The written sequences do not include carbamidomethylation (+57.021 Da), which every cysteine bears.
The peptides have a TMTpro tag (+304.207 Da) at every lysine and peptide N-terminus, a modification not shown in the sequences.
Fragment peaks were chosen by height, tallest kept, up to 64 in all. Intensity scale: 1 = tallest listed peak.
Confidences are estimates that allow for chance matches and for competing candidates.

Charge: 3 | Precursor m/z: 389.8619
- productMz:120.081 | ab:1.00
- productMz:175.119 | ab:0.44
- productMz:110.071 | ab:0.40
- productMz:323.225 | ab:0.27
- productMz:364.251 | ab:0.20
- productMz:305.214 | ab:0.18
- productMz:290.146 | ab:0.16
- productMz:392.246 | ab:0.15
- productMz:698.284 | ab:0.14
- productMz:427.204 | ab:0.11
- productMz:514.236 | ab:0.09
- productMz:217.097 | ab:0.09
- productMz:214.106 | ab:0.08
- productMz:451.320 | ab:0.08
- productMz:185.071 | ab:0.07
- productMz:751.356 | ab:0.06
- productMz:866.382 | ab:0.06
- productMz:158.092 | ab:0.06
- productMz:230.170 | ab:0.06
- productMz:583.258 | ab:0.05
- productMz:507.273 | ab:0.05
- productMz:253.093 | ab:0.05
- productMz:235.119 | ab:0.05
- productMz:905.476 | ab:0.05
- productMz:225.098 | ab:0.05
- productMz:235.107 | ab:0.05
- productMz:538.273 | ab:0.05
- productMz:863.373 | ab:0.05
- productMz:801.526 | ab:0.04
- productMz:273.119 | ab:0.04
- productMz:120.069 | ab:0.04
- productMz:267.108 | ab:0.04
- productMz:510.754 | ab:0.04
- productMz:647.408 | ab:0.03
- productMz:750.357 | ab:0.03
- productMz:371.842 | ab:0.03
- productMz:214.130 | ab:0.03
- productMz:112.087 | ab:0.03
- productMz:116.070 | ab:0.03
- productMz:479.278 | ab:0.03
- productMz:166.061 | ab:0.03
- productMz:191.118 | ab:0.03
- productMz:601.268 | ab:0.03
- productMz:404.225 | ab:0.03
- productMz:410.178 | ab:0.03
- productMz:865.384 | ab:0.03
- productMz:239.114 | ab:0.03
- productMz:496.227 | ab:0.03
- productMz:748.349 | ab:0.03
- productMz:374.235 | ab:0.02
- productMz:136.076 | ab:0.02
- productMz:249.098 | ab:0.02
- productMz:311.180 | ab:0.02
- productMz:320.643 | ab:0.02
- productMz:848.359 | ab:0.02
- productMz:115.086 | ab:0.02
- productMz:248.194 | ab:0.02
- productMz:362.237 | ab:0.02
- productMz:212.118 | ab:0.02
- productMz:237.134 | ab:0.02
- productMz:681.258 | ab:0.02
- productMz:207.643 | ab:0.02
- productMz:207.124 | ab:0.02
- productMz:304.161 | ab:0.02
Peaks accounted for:
110.071 → imm(H)
112.087 → imm(R-17)
120.081 → imm(F)
158.092 → y1-17
175.119 → y1
214.106 → y3(2+)
225.098 → SH internal
253.093 → HD internal
273.119 → y2-17
290.146 → y2
305.214 → intact tag
410.178 → y3-17
427.204 → y3
496.227 → y4-18
514.236 → y4
583.258 → y5-18
601.268 → y5
698.284 → y6-18
Proposed peptides:
1. FDSSHDR (prob. 0.98)
Modified residues: only the fixed ones; Chemical formula: C43[13C]7H75N13[15N]2O17; Monoisotopic mass: 1166.5641 Da; Error: -0.2 ppm; Matched intensity: 58%; Backbone bonds with an ion: 5 of 6; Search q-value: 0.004; Measured neutral mass: 1166.564 Da; Order not shown by the fragments: F1-D2

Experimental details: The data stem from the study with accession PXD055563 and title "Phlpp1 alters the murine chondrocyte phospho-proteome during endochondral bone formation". Taxonomy: Mus musculus. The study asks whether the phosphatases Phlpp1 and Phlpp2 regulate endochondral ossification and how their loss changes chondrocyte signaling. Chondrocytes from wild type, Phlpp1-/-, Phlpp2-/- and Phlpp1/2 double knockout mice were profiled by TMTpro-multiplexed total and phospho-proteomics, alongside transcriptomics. Experimental condition: material: chondrocytes; extract: total protein (unenriched); fraction: 07. Protease: trypsin. These spectra were measured on Orbitrap Fusion Lumos.